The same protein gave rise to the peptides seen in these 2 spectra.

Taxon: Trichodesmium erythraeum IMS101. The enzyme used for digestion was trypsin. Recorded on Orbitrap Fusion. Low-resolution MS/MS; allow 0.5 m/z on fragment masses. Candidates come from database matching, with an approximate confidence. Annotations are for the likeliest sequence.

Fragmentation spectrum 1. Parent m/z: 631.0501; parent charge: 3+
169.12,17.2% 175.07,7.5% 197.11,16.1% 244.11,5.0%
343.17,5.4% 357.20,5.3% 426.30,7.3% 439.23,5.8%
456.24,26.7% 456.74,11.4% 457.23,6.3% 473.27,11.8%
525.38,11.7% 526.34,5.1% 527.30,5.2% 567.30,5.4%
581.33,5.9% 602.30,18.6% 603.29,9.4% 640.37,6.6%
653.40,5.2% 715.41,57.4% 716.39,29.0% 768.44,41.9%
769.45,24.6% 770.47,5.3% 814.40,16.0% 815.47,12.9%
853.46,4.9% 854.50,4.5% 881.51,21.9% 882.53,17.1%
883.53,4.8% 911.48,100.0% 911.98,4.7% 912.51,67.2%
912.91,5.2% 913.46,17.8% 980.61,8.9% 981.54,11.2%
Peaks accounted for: 175.07 -> y1 +R, 473.27 -> y4 +QVA, 602.30 -> y5 +E, 715.41 -> y6 +L, 814.40 -> y7 +V, 911.48 -> y8 +P, 456.74 -> y8++, 426.30 -> b4, 525.38 -> b5 +V, 653.40 -> b6 +Q, 768.44 -> b7 +D, 881.51 -> b8 +L, 980.61 -> b9 +V, 526.34 -> b5 M+1, 603.29 -> y5 M+1, 716.39 -> y6 M+1, 769.45 -> b7 M+1
Sequence: KIALVQDLVPVLEQVAR (near certain, 99%)

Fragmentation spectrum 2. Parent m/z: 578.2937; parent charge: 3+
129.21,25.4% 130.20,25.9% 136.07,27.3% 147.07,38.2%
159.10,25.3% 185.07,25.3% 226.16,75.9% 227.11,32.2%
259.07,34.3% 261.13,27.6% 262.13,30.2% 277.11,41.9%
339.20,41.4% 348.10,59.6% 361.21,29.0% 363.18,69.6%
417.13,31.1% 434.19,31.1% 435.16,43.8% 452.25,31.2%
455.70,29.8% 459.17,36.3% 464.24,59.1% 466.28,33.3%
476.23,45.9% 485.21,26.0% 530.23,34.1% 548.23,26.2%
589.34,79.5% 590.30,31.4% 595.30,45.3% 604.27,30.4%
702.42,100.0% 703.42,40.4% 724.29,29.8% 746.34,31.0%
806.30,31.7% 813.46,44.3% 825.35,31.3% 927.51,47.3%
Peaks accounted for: 147.07 -> y1 +K, 262.13 -> y2 +D, 363.18 -> y3 +T, 476.23 -> y4 +I, 589.34 -> y5 +L, 702.42 -> y6 +I, 927.51 -> y8 +PQ, 464.24 -> y8++, 277.11 -> b2 +M[Oxidation]E, 348.10 -> b3 +A, 435.16 -> b4 +S, 548.23 -> b5 +L, 806.30 -> b7 +EE, 452.25 -> b8++ +P, 259.07 -> b2-H2O, 417.13 -> b4-H2O, 530.23 -> b5-H2O, 130.20 -> y1-NH3 or b2-H2O++, 455.70 -> y8-NH3++ or y8-H2O++, 590.30 -> y5 M+1, 703.42 -> y6 M+1
Sequence: M[Oxidation]EASLEEPQILITDK (near certain, 99%)

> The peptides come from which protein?
Chaperonin GroEL 2 (groEL2, Q10WQ4).

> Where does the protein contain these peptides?
MEASLEEPQILITDK (210-224), KIALVQDLVPVLEQVAR (225-241).

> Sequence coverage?
They cover 6% of the protein, 32 of its 544 residues.